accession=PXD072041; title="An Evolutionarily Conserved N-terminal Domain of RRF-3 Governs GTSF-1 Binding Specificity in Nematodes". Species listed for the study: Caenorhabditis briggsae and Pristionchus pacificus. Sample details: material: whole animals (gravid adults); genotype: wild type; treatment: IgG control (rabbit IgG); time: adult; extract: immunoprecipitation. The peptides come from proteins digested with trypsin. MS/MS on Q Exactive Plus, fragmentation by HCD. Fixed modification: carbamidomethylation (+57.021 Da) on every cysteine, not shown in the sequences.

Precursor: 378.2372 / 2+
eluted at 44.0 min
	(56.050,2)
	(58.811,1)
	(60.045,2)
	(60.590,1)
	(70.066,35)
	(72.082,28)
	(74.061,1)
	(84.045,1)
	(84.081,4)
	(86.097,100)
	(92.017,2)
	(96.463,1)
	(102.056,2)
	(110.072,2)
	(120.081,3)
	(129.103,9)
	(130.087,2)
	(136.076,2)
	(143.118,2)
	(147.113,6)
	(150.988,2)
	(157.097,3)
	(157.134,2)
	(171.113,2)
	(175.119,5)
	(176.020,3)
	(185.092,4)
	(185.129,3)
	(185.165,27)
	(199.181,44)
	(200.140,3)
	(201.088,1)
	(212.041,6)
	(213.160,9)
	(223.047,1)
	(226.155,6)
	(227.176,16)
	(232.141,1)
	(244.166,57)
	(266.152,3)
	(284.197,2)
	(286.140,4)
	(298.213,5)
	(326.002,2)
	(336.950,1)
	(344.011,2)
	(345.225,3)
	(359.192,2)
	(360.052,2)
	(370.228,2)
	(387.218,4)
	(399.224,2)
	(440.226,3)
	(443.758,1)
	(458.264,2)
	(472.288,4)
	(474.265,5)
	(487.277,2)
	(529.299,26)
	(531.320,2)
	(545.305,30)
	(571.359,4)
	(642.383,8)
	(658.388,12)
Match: LLAVDPK 0.99
PTMs: none; Bonds covered: 6 of 6; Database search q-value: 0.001; Observed mass: 754.460 Da
Labelled peaks: 70.066: immonium P | 72.082: immonium V | 84.081: immonium K-NH3 | 86.097: immonium L/I | 129.103: y1-H2O | 130.087: y1-NH3 | 143.118: int. AV-CO | 147.113: y1 | 157.134: int. LA-CO | 171.113: int. AV | 185.129: int. LA | 199.181: a2 | 226.155: y2-H2O | 227.176: b2 | 244.166: y2 | 284.197: int. LAV | 286.140: int. AVD | 298.213: b3 | 359.192: y3 | 399.224: int. LAVD | 458.264: y4 | 529.299: y5 | 642.383: y6